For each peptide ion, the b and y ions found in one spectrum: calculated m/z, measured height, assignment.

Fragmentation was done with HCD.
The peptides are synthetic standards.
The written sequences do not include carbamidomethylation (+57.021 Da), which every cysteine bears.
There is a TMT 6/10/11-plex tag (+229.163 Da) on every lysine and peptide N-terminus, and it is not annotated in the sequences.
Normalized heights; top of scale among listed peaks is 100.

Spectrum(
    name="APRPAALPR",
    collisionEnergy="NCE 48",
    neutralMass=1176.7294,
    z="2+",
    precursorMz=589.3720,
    peak_list=[
    (175.119,100,"y1"),
    (301.207,81,"b1"),
    (624.383,47,"y6"),
    (272.172,34,"y2"),
    (793.488,16,"b6"),
    (439.272,15,"y8 2+"),
    (397.248,13,"b6 2+"),
    (906.572,12,"b7"),
    (722.451,9,"b5"),
    (554.361,8,"b3"),
    (361.729,6,"b5 2+"),
    (527.330,6,"y5"),
    (453.790,5,"b7 2+"),
    (456.293,5,"y4"),
    (877.537,5,"y8"),
    (312.695,4,"y6 2+")
]
)

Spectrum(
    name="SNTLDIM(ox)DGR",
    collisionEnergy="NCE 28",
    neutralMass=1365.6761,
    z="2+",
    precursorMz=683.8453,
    peak_list=[
    (232.140,100,"y2"),
    (760.404,51,"b5"),
    (607.287,30,"y5"),
    (1135.550,12,"b8"),
    (645.377,8,"b4"),
    (175.119,7,"y1"),
    (873.488,7,"b6"),
    (317.202,6,"b1"),
    (431.245,5,"b2"),
    (532.293,5,"b3"),
    (347.167,4,"y3"),
    (1020.523,2,"b7"),
    (1050.488,2,"y9"),
    (722.314,1,"y6"),
    (1192.572,1,"b9")
]
)

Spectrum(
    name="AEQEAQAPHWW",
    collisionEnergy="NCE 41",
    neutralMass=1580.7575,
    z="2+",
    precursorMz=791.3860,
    peak_list=[
    (687.351,100,"b4"),
    (886.447,99,"b6"),
    (758.388,82,"b5"),
    (957.484,73,"b7"),
    (558.308,33,"b3"),
    (430.250,25,"b2"),
    (301.207,11,"b1"),
    (391.176,6,"y2"),
    (528.235,6,"y3"),
    (625.288,3,"y4"),
    (596.301,2,"b9 2+")
]
)

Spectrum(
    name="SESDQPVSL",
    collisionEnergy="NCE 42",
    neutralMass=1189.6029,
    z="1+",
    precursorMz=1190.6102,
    peak_list=[
    (648.304,100,"b4"),
    (317.202,36,"b1"),
    (446.245,36,"b2"),
    (533.277,16,"b3"),
    (318.202,13,"y3"),
    (776.362,12,"b5"),
    (219.134,6,"y2"),
    (874.415,6,"y8"),
    (873.415,2,"b6"),
    (132.102,1,"y1")
]
)

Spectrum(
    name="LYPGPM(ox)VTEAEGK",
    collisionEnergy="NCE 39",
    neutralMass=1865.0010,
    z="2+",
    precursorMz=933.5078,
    peak_list=[
    (343.254,100,"b1"),
    (506.318,57,"b2"),
    (433.297,30,"y2"),
    (633.377,22,"y4"),
    (863.467,17,"y6"),
    (376.276,15,"y1"),
    (762.419,13,"y5"),
    (562.340,12,"y3"),
    (962.536,7,"y7"),
    (660.392,6,"b4"),
    (603.370,3,"b3"),
    (680.853,3,"y11 2+"),
    (1360.698,2,"y11"),
    (603.815,1,"y9 2+")
]
)

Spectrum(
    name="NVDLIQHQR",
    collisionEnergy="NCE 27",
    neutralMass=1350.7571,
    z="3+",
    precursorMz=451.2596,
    peak_list=[
    (671.393,100,"b4"),
    (568.295,91,"y4"),
    (558.308,88,"b3"),
    (440.236,56,"y3"),
    (397.735,29,"y6 2+"),
    (784.477,20,"b5"),
    (303.178,17,"y2"),
    (681.379,16,"y5"),
    (341.193,15,"y5 2+"),
    (220.622,11,"y3 2+"),
    (175.119,10,"y1"),
    (443.282,10,"b2"),
    (284.651,8,"y4 2+"),
    (912.535,7,"b6"),
    (344.213,4,"b1"),
    (525.301,4,"b7 2+"),
    (455.249,2,"y7 2+"),
    (589.330,2,"b8 2+"),
    (794.463,2,"y6")
]
)